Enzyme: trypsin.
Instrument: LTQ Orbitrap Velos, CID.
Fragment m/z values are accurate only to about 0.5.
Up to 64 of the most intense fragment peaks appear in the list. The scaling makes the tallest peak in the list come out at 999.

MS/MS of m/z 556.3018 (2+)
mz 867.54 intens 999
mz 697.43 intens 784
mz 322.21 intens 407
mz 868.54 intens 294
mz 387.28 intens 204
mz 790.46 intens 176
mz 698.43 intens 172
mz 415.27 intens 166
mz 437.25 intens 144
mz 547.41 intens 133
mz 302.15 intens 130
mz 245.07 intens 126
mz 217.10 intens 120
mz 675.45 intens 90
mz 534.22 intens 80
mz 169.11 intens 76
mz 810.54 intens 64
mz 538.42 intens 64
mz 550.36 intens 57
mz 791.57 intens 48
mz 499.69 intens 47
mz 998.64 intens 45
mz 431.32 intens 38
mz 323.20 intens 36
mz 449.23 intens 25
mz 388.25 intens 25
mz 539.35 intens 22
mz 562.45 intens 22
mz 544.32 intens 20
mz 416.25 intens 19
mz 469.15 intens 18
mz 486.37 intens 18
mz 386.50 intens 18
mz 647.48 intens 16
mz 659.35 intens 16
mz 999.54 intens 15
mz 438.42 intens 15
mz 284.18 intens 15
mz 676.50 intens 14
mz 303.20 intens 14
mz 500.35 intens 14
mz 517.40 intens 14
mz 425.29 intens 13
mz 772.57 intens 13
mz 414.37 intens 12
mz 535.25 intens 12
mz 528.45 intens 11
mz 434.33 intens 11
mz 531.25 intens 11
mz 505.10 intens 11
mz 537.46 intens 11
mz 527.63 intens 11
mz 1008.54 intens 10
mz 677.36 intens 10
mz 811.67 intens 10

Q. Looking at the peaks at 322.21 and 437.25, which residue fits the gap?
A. Subtraction gives 115.04, which matches the residue mass of aspartate (D) (115.03).

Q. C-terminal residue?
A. Arginine, symbol R.

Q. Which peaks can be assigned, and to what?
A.
322.21 → y2 +FR
437.25 → y3 +D
550.36 → y4 +I
697.43 → y5 +F
810.54 → y6 +L
867.54 → y7 +G
998.64 → y8 +M
499.69 → y8++
245.07 → b2 +LM
302.15 → b3 +G
415.27 → b4 +L
562.45 → b5 +F
675.45 → b6 +I
790.46 → b7 +D
217.10 → a2
387.28 → a4
547.41 → precursor-H2O++
416.25 → b4 M+1
438.42 → y3 M+1
676.50 → b6 M+1
698.43 → y5 M+1
791.57 → b7 M+1
811.67 → y6 M+1
868.54 → y7 M+1
999.54 → y8 M+1

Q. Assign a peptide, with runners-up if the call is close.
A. LMGLFIDFR
How sure: high, 99%

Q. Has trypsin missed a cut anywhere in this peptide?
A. None.